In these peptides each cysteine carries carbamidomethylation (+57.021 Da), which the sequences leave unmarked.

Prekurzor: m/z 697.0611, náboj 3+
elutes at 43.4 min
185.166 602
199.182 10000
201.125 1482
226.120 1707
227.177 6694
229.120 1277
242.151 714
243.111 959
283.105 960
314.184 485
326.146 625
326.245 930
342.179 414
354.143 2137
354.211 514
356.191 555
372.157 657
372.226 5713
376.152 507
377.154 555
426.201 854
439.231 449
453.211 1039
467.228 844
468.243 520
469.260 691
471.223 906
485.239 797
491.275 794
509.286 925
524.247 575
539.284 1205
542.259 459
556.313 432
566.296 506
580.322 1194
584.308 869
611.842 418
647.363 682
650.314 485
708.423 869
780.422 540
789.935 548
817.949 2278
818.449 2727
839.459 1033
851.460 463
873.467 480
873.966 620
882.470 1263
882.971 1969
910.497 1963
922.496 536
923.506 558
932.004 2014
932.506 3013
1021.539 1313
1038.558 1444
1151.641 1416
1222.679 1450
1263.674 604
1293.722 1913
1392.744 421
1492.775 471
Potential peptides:
1. IIVEGGGAVAALQAMKAHPQK: 99%
Chemical formula: C92H157N27O26S
Calculated mass: 2088.1514 Da
Share of listed intensity explained: 73%
Protein match: Armadillo repeat-containing protein 6 (ARMC6, Q6NXE6)
Protein's organism: Homo sapiens
Stretches of unproven order: G5-V9, P19-K21
Identified fragments: a2 199.182, internal VE-CO 201.125, internal PQ 226.120, b2 227.177, internal VE 229.120, internal LQ 242.151, internal GGGA 243.111, b3 326.245, y3 372.226, internal MKAH 468.243, y4-H2O 491.275, y4 509.286, y5 580.322, y11++ 611.842, y12++ 647.363, y6 708.423, y17++ 817.949, y17++ isotope 818.449, y7 839.459, y18-H2O++ 873.467, y18-H2O++ isotope 873.966, y18++ 882.470, y18++ isotope 882.971, y8 910.497, y19++ 932.004, y19++ isotope 932.506, y9-NH3 1021.539, y9 1038.558, y10 1151.641, y11 1222.679, y12 1293.722

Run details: The sample derives from Homo sapiens. Digestion of the proteins employed trypsin. The fragmentation method was HCD.